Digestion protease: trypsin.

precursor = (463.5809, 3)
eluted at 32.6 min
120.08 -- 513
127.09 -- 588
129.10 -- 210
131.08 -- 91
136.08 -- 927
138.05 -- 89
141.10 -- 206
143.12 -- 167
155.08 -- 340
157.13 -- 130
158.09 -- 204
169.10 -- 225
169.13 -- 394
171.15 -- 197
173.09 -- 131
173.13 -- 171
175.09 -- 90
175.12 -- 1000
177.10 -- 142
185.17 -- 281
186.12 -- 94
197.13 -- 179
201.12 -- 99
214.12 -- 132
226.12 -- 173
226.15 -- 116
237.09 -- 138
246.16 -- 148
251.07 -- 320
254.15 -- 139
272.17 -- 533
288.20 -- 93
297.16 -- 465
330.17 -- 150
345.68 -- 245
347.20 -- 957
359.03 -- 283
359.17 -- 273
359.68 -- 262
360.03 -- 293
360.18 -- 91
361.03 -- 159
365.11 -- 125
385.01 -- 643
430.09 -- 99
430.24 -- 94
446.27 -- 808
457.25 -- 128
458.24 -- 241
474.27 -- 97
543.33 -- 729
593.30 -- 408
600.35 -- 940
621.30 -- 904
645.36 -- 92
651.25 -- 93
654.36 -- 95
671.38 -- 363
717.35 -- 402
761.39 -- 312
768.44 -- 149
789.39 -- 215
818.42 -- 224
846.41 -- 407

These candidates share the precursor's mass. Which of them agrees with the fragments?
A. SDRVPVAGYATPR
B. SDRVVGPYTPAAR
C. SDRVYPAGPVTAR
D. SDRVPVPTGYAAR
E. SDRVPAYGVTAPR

Pick C, SDRVYPAGPVTAR.

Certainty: 0.99
Peak assignments:
- 175.12: y1
- 347.20: y3
- 600.35: y6
- 136.08: imm Y
- 621.30: b5
- 446.27: y4
- 543.33: y5
- 127.09: int. GP-CO
- 272.17: y5++
- 593.30: a5
- 846.41: b8
- 169.13: int. PV-CO
- 671.38: y7
- 155.08: int. GP
- 761.39: a7
- 359.17: b3
- 359.68: b6++
- 458.24: b4
- 169.10: int. PA
- 818.42: a8
- 789.39: b7
- 141.10: int. PA-CO
- 158.09: y1-NH3
- 197.13: int. PV
- 226.12: int. PAG
- 173.13: int. VT-CO
- 330.17: y3-NH3
- 768.44: y8
- 246.16: y2
- 254.15: int. GPV
- 173.09: int. TA
- 457.25: y9-H2O++
- 201.12: int. VT
- 654.36: y7-NH3
- 430.24: a4